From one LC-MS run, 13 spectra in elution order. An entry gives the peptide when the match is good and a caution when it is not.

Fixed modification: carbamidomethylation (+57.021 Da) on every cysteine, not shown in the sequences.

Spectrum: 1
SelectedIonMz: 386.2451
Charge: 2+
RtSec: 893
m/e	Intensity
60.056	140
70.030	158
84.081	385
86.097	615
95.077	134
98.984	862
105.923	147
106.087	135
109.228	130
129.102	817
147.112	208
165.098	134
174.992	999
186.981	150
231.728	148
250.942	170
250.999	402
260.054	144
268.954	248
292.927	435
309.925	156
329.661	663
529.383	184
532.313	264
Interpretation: KGRPVSK, tentative, 40%
Annotation: [(84.081, "immonium K-NH3"), (129.102, "y(1)-H2O"), (147.112, "y(1)")]

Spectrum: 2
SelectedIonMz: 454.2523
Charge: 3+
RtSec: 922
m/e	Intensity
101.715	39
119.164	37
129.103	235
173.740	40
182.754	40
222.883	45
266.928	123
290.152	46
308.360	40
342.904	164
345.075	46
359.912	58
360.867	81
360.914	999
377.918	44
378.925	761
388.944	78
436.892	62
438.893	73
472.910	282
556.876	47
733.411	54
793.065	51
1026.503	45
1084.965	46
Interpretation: none found

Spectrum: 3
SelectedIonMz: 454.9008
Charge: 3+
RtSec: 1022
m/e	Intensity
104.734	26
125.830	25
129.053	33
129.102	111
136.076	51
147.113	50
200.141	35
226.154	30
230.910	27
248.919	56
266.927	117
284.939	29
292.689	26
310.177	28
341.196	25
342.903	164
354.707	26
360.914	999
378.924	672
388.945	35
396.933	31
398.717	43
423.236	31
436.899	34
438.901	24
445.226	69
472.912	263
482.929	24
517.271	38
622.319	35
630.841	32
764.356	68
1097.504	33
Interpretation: unknown

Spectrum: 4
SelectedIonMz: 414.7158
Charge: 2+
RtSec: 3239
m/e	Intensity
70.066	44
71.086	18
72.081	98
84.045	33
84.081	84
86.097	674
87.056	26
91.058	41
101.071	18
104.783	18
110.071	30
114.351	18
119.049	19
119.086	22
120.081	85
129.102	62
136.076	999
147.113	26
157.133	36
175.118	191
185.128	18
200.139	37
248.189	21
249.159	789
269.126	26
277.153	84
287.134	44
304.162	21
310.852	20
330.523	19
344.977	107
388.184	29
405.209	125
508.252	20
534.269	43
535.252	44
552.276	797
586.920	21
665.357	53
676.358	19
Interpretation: YGGEKFK, speculative, 35%
Annotation: [(84.045, "immonium E-H2O"), (84.081, "immonium K-NH3"), (120.081, "immonium F"), (129.102, "y(1)-H2O"), (136.076, "immonium Y"), (147.113, "y(1)"), (277.153, "y(2)-NH3"), (535.252, "b(5)"), (665.357, "y(6)")]

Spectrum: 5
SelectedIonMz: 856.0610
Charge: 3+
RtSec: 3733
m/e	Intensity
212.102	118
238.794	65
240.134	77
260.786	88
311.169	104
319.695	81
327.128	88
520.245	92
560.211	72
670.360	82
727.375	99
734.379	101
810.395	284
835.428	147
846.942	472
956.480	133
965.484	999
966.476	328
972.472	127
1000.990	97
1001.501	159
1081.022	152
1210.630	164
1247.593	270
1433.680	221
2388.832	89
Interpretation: unassigned

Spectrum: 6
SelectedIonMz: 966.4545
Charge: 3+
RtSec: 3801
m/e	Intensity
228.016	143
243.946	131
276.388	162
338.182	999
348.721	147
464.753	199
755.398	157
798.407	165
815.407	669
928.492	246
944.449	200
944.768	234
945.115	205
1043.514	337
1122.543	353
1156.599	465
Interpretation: no reliable match

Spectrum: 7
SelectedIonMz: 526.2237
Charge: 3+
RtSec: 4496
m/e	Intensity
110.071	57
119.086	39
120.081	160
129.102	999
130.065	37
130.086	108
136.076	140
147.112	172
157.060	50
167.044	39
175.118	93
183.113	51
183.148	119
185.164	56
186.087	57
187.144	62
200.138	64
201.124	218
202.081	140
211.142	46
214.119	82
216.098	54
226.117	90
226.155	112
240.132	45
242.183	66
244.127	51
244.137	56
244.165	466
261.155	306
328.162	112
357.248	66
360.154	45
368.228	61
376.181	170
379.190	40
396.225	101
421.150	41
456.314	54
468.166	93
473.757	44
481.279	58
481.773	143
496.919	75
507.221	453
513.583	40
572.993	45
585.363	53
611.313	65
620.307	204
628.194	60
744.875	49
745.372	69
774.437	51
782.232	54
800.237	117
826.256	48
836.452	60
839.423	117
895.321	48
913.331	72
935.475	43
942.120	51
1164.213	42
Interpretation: none found

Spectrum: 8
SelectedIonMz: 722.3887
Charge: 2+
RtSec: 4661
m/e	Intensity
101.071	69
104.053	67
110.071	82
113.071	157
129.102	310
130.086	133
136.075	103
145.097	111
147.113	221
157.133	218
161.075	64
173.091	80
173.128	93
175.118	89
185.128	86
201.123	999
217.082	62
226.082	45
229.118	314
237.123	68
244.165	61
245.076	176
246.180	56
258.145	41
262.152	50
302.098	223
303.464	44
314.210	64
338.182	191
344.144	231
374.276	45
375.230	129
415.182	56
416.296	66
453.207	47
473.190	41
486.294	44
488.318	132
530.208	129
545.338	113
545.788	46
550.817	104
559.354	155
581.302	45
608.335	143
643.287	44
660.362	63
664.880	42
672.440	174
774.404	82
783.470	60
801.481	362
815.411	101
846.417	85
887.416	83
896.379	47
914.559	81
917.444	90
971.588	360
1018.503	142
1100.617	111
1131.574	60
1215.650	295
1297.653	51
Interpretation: no confident match

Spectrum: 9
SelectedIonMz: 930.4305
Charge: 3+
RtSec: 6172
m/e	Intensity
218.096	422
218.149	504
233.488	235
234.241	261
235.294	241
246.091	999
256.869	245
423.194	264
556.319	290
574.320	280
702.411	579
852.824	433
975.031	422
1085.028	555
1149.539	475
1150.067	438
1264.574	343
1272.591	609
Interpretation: unidentified

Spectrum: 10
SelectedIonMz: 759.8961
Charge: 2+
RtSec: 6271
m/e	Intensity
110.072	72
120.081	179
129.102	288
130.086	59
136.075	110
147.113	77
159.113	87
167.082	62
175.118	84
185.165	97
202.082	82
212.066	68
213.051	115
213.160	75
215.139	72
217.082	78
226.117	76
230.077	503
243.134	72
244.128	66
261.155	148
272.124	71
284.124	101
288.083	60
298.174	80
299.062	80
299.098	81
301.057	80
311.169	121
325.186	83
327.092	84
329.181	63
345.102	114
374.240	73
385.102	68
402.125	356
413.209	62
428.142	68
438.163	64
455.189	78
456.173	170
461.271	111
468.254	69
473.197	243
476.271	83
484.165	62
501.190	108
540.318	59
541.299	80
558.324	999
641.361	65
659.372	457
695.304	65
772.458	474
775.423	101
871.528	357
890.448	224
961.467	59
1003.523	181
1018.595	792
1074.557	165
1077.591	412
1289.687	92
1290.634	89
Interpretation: no confident match

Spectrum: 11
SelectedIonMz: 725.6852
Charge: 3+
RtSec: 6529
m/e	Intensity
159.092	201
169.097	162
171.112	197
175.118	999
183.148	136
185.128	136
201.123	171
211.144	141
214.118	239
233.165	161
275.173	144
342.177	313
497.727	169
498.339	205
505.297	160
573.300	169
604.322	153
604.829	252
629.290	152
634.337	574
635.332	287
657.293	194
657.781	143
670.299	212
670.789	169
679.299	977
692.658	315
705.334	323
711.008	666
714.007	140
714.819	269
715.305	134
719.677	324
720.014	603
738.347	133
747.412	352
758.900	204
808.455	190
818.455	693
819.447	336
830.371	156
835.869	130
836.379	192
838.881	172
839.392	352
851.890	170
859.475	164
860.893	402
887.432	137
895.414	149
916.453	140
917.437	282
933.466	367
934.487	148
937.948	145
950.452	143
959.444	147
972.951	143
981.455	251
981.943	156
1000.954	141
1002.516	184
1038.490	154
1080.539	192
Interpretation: unidentified

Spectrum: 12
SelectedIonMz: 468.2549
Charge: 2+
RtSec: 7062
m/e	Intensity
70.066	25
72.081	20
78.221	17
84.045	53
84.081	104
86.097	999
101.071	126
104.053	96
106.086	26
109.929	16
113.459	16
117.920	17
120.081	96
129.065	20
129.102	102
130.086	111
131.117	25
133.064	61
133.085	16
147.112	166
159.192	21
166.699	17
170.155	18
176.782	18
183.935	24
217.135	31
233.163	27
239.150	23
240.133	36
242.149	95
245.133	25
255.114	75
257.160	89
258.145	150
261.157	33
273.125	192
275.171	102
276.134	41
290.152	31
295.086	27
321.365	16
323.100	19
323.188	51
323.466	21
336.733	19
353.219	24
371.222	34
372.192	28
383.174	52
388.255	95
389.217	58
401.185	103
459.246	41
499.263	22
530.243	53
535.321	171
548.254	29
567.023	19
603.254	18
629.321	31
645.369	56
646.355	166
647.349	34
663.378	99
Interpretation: (+42.01)-MFNLIQK, speculative, 30%
Annotation: [(84.045, "immonium Q-NH3"), (84.081, "immonium K-NH3"), (86.097, "immonium L/I"), (101.071, "immonium Q"), (104.053, "immonium M"), (120.081, "immonium F"), (129.102, "y(1)-H2O"), (130.086, "y(1)-NH3"), (147.112, "y(1)"), (242.149, "IQ internal"), (257.160, "y(2)-H2O"), (258.145, "y(2)-NH3"), (275.171, "y(2)"), (371.222, "y(3)-NH3"), (388.255, "y(3)"), (459.246, "precursor-H2O²⁺"), (530.243, "b(4)-H2O"), (548.254, "b(4)")]

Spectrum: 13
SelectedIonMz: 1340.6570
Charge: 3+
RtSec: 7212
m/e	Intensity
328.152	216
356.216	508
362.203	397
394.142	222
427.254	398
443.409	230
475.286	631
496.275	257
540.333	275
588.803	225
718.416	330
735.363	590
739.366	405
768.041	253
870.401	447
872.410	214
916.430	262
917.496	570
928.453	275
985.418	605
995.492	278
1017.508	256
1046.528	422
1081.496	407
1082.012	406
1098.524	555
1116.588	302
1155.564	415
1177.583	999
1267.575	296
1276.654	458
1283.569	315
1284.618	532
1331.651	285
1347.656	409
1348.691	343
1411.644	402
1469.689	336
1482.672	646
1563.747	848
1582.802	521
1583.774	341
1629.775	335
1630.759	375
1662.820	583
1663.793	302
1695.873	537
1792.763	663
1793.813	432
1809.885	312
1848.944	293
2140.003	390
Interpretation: not identified

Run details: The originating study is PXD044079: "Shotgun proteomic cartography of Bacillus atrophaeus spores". Sampled organism(s): Bacillus atrophaeus ATCC 9372. Conditions of this sample: strain: ATCC 9372; material: spores; extract: SDS-PAGE single band, trypsin digest. Proteins were proteolysed with trypsin. Measured on Q Exactive HF.